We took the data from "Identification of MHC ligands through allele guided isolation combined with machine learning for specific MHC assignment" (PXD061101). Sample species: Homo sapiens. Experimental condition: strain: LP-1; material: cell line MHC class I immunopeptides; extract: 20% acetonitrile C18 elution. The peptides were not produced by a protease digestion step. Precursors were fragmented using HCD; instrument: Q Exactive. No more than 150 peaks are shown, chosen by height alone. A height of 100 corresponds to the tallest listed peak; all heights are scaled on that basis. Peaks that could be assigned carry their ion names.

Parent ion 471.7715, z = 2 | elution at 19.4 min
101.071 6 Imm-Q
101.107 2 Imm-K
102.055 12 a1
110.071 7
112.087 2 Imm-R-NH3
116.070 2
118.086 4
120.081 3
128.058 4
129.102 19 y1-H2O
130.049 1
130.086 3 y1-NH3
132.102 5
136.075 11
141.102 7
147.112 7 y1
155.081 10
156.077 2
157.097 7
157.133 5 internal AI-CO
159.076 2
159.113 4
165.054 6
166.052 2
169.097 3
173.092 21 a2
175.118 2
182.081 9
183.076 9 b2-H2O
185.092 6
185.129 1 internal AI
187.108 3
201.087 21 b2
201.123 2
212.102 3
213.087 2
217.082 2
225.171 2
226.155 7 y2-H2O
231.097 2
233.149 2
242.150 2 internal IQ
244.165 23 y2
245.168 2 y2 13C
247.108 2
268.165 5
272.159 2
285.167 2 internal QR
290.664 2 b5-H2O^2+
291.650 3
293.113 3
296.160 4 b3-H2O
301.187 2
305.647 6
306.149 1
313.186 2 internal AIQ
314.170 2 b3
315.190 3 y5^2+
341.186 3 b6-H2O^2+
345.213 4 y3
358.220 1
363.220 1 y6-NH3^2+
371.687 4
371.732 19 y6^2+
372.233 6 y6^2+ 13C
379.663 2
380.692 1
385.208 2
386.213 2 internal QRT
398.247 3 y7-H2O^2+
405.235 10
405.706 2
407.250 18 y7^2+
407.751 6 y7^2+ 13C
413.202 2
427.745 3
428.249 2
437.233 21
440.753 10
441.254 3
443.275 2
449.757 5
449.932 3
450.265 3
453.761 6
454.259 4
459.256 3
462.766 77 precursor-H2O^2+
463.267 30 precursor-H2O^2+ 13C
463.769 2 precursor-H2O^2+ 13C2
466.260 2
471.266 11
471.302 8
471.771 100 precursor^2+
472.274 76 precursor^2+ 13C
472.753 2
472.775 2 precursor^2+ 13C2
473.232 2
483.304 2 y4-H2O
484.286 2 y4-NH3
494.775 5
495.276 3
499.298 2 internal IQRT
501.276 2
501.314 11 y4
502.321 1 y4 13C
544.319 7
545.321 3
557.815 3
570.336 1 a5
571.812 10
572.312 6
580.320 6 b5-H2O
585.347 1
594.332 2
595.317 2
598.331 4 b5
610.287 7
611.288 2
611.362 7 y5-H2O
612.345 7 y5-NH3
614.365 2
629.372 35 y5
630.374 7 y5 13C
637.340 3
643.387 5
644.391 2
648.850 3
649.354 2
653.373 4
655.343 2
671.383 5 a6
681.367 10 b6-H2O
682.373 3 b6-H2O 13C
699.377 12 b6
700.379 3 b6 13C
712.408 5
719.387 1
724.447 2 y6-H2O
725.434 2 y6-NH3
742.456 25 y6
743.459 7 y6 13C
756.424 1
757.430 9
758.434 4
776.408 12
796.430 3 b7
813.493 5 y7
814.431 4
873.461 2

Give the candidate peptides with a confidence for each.
#1 EAIQRTPK (confidence 99%)

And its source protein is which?
Beta-2-microglobulin (B2M, P61769), residues 19 to 26.